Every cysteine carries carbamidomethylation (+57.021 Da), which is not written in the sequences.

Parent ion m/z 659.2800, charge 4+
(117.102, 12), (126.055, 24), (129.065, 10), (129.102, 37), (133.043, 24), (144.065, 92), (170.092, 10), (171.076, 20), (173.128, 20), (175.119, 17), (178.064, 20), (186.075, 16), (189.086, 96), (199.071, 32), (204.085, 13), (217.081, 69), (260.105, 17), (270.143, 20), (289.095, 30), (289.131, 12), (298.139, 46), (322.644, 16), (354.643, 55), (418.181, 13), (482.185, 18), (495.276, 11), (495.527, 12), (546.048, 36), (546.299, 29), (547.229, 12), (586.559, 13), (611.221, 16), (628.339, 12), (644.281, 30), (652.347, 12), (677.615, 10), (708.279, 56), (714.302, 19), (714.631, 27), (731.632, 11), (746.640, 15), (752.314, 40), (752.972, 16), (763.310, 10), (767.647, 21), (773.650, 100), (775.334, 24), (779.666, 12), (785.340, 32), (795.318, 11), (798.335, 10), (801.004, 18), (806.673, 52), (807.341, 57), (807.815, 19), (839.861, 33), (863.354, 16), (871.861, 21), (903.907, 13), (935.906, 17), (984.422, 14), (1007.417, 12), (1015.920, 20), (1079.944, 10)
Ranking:
- DTVCQCKEGTFRNENSPEM(ox)CR: 0.90
Modified residues: oxidation on M19 | Elemental formula: C102H164N34O40S4 | Mass error: +6.9 ppm | Matched intensity: 57% | Bonds covered: 13 of 20 | Protein match: Tumor necrosis factor receptor superfamily member 10C (TNFRSF10C, O14798) | Residues: 106-126 | Taxon: Homo sapiens | Precursor neutral mass: 2633.091 Da | Residues whose order the peaks leave open: D1-T2, G9-E14, M19-C20
Matched peaks:
- 175.12: y1
- 482.19: y3
- 611.22: y4
- 708.28: y5
- 354.64: y5++
- 795.32: y6
- 807.34: y13++
- 871.86: y14++
- 935.91: y15++
- 1015.92: y16++
- 677.62: y16+++
- 1079.94: y17++
- 773.65: y18+++
- 806.67: y19+++
- 217.08: b2
- 863.35: b14++
- 547.23: y4-CH4SO
- 644.28: y5-CH4SO
- 322.64: y5-CH4SO++
- 798.34: y13-H2O++
- 839.86: y14-CH4SO++
- 903.91: y15-CH4SO++
- 1007.42: y16-NH3++
- 199.07: b2-H2O
- 298.14: b3-H2O
- 189.09: a2
- 260.11: int. VC
- 289.10: int. CQ
- 289.13: int. CK
- 133.04: immonium C(cam)

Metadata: The sample is from Homo sapiens. Sample conditions: material: urine; clinical group: healthy; extract: protein fraction (ultrafiltration retentate, digested); fraction: fraction 7-9; method: LC-MS/MS, Q Exactive. Fragment ions were generated by HCD.